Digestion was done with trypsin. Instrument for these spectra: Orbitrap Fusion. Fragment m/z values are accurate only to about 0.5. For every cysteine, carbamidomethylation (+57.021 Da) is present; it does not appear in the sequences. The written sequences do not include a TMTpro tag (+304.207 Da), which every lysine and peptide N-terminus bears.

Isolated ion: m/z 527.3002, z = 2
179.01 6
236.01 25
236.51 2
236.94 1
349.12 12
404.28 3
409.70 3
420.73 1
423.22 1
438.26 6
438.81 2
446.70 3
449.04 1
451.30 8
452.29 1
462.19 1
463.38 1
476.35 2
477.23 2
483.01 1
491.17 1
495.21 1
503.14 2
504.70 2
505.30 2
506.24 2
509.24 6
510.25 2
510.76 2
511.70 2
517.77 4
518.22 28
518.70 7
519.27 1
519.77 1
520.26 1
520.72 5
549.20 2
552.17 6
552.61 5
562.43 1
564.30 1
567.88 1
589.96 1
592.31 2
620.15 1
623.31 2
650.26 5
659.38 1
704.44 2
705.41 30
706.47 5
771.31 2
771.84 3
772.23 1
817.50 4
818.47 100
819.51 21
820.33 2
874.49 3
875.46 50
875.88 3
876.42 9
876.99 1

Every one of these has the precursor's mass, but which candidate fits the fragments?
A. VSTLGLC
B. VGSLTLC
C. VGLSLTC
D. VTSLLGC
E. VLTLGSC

D fits best.

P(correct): 99%
Fragment assignments:
179.01,y1
236.01,y2
349.12,y3
404.28,b1
505.30,b2
518.22,p-H2O++
592.31,b3
650.26,y6
705.41,b4
706.47,b4 isotope
818.47,b5
819.51,b5 isotope
875.46,b6